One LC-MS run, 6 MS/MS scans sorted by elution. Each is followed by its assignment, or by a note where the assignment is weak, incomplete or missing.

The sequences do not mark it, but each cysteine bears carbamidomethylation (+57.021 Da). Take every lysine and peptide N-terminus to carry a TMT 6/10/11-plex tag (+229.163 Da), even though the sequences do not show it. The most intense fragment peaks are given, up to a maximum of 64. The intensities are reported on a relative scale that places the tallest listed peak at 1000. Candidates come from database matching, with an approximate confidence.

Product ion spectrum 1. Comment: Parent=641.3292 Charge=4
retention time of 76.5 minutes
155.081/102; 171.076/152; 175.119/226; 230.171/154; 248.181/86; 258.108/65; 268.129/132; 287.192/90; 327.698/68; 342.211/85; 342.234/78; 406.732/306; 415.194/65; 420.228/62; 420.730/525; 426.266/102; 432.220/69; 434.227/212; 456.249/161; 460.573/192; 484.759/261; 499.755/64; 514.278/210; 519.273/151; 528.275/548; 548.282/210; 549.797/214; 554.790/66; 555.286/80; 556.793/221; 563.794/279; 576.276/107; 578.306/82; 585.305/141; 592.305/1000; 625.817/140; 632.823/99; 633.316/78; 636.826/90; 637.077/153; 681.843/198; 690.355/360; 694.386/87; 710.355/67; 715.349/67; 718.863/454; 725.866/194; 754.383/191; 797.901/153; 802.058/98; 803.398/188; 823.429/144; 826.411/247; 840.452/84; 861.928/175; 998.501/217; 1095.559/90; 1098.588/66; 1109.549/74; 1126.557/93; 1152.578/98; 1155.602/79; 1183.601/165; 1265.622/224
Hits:
* RGPNGEAGSAGPP(ox)GPP(ox)GLRGSP(ox)GSR, 0.75
Labelled peaks:
- int. GP, 155.081
- int. P(ox)G, 171.076
- y1, 175.119
- tag ion, 230.171
- int. GEA, 258.108
- int. GPP(ox), 268.129
- b4++, 327.698
- y4-NH3, 415.194
- b6++, 420.730
- b2-NH3, 426.266
- y4, 432.220
- b7++, 456.249
- y14+++, 460.573
- b8++, 484.759
- y10-NH3++, 499.755
- b9-H2O++, 519.273
- b9++, 528.275
- y11-NH3++, 548.282
- b10-H2O++, 554.790
- b10-NH3++, 555.286
- y11++, 556.793
- b10++, 563.794
- y6, 576.276
- y12++, 585.305
- b11++, 592.305
- y13-H2O++, 632.823
- y13-NH3++, 633.316
- prec-H2O++++, 636.826
- prec-NH3++++, 637.077
- y14-NH3++, 681.843
- y14++, 690.355
- b5-NH3, 694.386
- y15-NH3++, 710.355
- y7-NH3, 715.349
- y15++, 718.863
- b14++, 725.866
- y16++, 754.383
- y17++, 797.901
- b6-NH3, 823.429
- y18++, 826.411
- b6, 840.452
- y19++, 861.928
- y10-NH3, 998.501
- y11-NH3, 1095.559
- b10-NH3, 1109.549
- y12-NH3, 1152.578
- a11, 1155.602
- b11, 1183.601
- y13-NH3, 1265.622

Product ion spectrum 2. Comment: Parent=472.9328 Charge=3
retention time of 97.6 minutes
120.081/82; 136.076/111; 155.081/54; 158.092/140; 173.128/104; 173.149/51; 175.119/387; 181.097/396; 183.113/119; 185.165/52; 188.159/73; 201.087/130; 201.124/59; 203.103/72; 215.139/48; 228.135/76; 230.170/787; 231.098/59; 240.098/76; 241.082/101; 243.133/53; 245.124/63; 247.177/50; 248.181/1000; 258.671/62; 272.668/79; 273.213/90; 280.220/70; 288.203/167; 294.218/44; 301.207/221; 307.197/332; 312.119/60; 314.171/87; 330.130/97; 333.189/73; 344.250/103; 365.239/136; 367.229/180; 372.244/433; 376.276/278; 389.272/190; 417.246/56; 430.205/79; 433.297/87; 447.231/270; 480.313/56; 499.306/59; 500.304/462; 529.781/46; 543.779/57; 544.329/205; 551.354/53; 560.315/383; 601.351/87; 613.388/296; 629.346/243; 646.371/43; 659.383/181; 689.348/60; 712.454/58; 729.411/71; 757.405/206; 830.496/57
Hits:
* AAQEQVLNASR with an M+1 precursor, 0.99
Labelled peaks:
- y1-NH3, 158.092
- y1, 175.119
- tag ion, 230.170
- y2-NH3, 245.124
- a1, 273.213
- b1, 301.207
- y3, 333.189
- a2, 344.250
- b2, 372.244
- y4-NH3, 430.205
- y4, 447.231
- b3, 500.304
- y5, 560.315
- a4, 601.351
- b4, 629.346
- y6, 659.383
- a5, 729.411
- b5, 757.405

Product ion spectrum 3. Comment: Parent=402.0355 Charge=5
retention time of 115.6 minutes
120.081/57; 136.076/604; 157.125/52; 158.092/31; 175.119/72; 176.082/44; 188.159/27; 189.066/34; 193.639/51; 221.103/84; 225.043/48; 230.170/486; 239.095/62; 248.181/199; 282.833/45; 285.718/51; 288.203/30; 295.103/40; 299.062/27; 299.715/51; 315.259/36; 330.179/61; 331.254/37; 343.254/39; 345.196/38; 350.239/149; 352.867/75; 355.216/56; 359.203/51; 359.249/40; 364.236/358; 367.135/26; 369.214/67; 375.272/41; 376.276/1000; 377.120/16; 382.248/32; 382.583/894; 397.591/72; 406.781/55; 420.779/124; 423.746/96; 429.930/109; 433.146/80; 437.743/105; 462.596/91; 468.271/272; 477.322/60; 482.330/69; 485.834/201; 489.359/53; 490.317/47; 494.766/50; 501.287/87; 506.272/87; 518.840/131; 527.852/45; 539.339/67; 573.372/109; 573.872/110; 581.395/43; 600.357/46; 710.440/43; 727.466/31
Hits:
* RLVELLM(ox)HNDYK with an M+1 precursor, 0.85
Labelled peaks:
- imm(Y), 136.076
- b1++, 193.639
- tag ion, 230.170
- b3++, 299.715
- y1-NH3, 359.249
- b4++, 364.236
- int. HND, 367.135
- y1, 376.276
- b5++, 420.779
- b6++, 477.322
- b2-NH3, 482.330
- y2, 539.339
- b3-NH3, 581.395
- b4-NH3, 710.440
- b4, 727.466

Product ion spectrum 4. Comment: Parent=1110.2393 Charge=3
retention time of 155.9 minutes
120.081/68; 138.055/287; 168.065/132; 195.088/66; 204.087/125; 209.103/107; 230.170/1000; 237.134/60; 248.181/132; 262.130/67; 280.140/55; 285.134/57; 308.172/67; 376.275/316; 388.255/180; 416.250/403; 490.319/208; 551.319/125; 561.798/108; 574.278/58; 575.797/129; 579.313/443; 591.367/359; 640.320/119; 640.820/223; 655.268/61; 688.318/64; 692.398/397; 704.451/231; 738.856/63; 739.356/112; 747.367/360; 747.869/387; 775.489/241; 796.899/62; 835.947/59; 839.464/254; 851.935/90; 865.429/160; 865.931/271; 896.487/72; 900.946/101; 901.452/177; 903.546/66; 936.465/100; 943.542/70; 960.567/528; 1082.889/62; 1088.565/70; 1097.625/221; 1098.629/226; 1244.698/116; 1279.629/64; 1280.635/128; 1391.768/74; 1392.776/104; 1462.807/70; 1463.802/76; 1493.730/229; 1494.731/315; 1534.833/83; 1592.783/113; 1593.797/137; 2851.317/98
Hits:
* WYLFGM(ox)GNEVDVHAAFFHGQALTNK with an M+2 precursor, 0.98
Labelled peaks:
- imm(F), 120.081
- int. HG, 195.088
- int. HA, 209.103
- tag ion, 230.170
- int. VH, 237.134
- int. HAA, 280.140
- int. FH, 285.134
- int. VHA, 308.172
- y1, 376.275
- b1, 416.250
- y2, 490.319
- a2, 551.319
- b2, 579.313
- y3, 591.367
- b3, 692.398
- y4, 704.451
- y5, 775.489
- y13++, 835.947
- b4, 839.464
- b5, 896.487
- y6, 903.546
- y7-NH3, 943.542
- y7, 960.567
- y8, 1097.625
- y8 isotope, 1098.629
- y9, 1244.698
- b9-CH4SO, 1279.629
- b9-CH4SO isotope, 1280.635
- y10, 1391.768
- y10 isotope, 1392.776
- y11, 1462.807
- y11 isotope, 1463.802
- b11-CH4SO, 1493.730
- b11-CH4SO isotope, 1494.731

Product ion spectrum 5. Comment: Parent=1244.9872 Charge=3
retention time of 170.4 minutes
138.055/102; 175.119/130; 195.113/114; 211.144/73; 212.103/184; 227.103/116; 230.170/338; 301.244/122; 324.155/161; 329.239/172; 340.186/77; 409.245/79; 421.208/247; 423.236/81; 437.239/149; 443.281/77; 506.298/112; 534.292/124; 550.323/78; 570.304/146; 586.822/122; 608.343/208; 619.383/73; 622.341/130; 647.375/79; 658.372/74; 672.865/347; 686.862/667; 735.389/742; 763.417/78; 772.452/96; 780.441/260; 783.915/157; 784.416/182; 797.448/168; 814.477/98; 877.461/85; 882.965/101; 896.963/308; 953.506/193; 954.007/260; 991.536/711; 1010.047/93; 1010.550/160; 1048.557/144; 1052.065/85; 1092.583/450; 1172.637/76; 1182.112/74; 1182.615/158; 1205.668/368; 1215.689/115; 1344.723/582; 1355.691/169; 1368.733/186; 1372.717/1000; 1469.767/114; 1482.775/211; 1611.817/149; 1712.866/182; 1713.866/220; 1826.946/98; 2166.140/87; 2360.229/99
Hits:
* VNSQRPFNAEPPPELLTENYITPNPIFFTR with an M+2 precursor, 0.99
Labelled peaks:
- y1, 175.119
- int. PP, 195.113
- int. PI, 211.144
- int. PN, 212.103
- int. EP, 227.103
- tag ion, 230.170
- a1, 301.244
- int. EPP, 324.155
- b1, 329.239
- int. PEL, 340.186
- int. EPPP, 421.208
- y3, 423.236
- int. PPEL, 437.239
- b2, 443.281
- int. PPPEL, 534.292
- int. PPELL, 550.323
- y4, 570.304
- b8++, 586.822
- b9++, 622.341
- int. PPPELL, 647.375
- b4, 658.372
- b10++, 686.862
- b11++, 735.389
- y6-NH3, 763.417
- y6, 780.441
- b12++, 783.915
- b12++ isotope, 784.416
- b5-NH3, 797.448
- b5, 814.477
- y7-NH3, 877.461
- b14++, 896.963
- b15++, 953.506
- b15++ isotope, 954.007
- y8, 991.536
- b16++, 1010.047
- b16++ isotope, 1010.550
- b17-NH3++, 1052.065
- y9, 1092.583
- b8, 1172.637
- b19++, 1182.112
- b19++ isotope, 1182.615
- y10, 1205.668
- a10, 1344.723
- b10-NH3, 1355.691
- y11, 1368.733
- b10, 1372.717
- b11, 1469.767
- y12, 1482.775
- y13, 1611.817
- y14, 1712.866
- y14 isotope, 1713.866

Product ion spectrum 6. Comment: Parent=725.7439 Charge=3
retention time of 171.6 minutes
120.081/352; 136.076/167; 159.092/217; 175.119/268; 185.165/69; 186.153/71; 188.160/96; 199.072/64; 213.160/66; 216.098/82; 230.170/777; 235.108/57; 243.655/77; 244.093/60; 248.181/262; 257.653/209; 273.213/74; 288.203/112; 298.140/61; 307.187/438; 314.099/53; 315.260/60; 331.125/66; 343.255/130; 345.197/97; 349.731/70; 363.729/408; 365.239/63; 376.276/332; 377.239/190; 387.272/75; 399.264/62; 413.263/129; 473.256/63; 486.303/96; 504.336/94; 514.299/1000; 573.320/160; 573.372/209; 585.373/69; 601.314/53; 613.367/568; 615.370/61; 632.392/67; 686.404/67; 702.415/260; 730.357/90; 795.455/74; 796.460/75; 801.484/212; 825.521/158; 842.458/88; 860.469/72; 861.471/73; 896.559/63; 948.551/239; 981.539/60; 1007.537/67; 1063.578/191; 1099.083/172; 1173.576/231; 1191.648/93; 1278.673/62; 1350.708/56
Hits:
* FHVLVASQDFVESVLVR with an M+1 precursor, 0.99
Labelled peaks:
- imm(F), 120.081
- y1, 175.119
- int. VL-CO, 185.165
- int. VL, 213.160
- int. SQ, 216.098
- tag ion, 230.170
- int. QD, 244.093
- b2++, 257.653
- b3++, 307.187
- int. SQD, 331.125
- b4++, 363.729
- b1, 377.239
- y3, 387.272
- b5++, 413.263
- a2, 486.303
- b2, 514.299
- y5, 573.372
- a3, 585.373
- b3, 613.367
- y6, 702.415
- y7, 801.484
- b5, 825.521
- b6, 896.559
- y8, 948.551
- y9, 1063.578
- y10, 1191.648
- y11, 1278.673

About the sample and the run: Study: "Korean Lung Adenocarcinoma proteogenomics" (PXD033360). The sample comes from Homo sapiens. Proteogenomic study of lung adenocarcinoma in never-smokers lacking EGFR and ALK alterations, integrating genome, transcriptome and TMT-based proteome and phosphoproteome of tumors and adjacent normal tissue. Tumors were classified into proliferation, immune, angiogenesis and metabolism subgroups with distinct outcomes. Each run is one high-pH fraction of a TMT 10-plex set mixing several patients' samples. The sample: material: lung tissue; clinical group: never-smoker lung adenocarcinoma without EGFR or ALK alteration; extract: tryptic peptides, high-pH reversed-phase fraction, global proteome; fraction: 1. Protease for the digest: trypsin. Data were collected with HCD fragmentation on Q Exactive.